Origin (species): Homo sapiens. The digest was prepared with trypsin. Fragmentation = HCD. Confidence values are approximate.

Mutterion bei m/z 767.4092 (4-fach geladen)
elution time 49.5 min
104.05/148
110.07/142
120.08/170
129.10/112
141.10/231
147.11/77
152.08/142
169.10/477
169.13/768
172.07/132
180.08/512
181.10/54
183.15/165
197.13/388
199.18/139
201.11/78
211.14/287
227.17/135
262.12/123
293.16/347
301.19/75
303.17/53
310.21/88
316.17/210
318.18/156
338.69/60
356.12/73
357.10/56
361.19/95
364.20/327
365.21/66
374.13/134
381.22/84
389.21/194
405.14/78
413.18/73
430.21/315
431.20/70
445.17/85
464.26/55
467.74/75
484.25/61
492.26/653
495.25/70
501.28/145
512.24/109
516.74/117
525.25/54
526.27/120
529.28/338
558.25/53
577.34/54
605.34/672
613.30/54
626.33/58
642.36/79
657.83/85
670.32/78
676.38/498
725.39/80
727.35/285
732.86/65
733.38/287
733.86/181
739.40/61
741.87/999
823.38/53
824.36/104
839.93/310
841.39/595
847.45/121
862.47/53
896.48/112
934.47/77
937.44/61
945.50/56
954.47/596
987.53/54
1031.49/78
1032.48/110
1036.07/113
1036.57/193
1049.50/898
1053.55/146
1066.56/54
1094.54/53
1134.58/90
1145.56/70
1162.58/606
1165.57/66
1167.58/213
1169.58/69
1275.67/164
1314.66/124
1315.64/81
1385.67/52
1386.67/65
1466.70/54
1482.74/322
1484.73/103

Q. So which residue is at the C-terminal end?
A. K, lysine.

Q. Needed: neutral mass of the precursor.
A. 3065.608 Da; that is (m/z − 1.00728) times 4.

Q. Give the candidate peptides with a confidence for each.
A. [Acetyl]-HIAQLAGNSDLILPVPAFNVINGGSHAGNK, 99%

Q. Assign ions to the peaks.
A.
110.07 Imm-H
120.08 Imm-F
129.10 y1-H2O
141.10 int PA-CO
147.11 y1
152.08 a1
169.10 int PA
169.13 int PV-CO
172.07 int GN
180.08 b1
183.15 int LP-CO
197.13 int PV
199.18 int LI-CO
211.14 int LP
227.17 int LI
262.12 int FN
293.16 b2
303.17 b5²⁺
310.21 int LPV
316.17 int PAF
318.18 y3
338.69 b6²⁺
361.19 int FNV
364.20 b3
374.13 int GNSD
389.21 y4
430.21 int PAFN
464.26 a4
467.74 b9²⁺
492.26 b4
516.74 b10-NH3²⁺
525.25 b10²⁺
526.27 y5
529.28 int PAFNV
577.34 a5
605.34 b5
613.30 y6
626.33 int PVPAFN
642.36 int PAFNVI
657.83 y13²⁺
670.32 y7
676.38 b6
727.35 y8
732.86 y15-H2O²⁺
741.87 y15²⁺
823.38 y9-H2O
824.36 y9-NH3
839.93 y17²⁺
841.39 y9
847.45 b8
896.48 y18²⁺
934.47 b9
937.44 y10-NH3
954.47 y10
1031.49 b10-H2O
1032.48 b10-NH3
1049.50 b10
1053.55 y11
1134.58 a11
1145.56 b11-NH3
1162.58 b11
1167.58 y12
1275.67 b12
1314.66 y13
1482.74 y15